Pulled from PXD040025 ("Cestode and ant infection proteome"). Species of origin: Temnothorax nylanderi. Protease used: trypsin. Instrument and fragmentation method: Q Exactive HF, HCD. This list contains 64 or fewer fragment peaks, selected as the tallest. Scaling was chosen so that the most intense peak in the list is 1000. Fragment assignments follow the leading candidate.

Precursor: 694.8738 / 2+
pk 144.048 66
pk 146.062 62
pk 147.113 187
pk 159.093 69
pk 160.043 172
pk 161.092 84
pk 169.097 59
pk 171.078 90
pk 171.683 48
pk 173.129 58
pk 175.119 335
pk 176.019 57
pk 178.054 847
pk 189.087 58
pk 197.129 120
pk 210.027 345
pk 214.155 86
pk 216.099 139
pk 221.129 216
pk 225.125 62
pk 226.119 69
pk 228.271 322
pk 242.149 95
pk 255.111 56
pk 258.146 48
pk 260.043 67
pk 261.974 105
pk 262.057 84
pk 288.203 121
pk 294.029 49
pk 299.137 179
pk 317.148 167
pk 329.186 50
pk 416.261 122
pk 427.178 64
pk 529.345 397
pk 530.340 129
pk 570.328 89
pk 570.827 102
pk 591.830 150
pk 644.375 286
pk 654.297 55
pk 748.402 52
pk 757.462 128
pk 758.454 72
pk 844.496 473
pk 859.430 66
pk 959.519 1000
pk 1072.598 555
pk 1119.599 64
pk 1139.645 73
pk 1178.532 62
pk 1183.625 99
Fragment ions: 175.119 [y1+]; 288.203 [y2+]; 416.261 [y3+]; 529.345 [y4+]; 644.375 [y5+]; 757.462 [y6+]; 844.496 [y7+]; 959.519 [y8+]; 1072.598 [y9+]; 189.087 [b2+]; 317.148 [b3+]; 1183.625 [y10-NH3+]; 591.830 [y10-H2O++]; 171.078 [b2-H2O+]; 299.137 [b3-H2O+]; 161.092 [a2+]; 214.155 [internal-QI-CO]; 216.099 [internal-SQ]; 242.149 [internal-QI]
Best hit: TSQIDSLDIQLR
Est. probability: 99%
Modifications: none
Calculated mass: 1387.7307 Da
Mass error: +1.7 ppm
Share of listed intensity explained: 53%
Neutral mass: 1387.733 Da
Order not shown by the fragments: T1-S2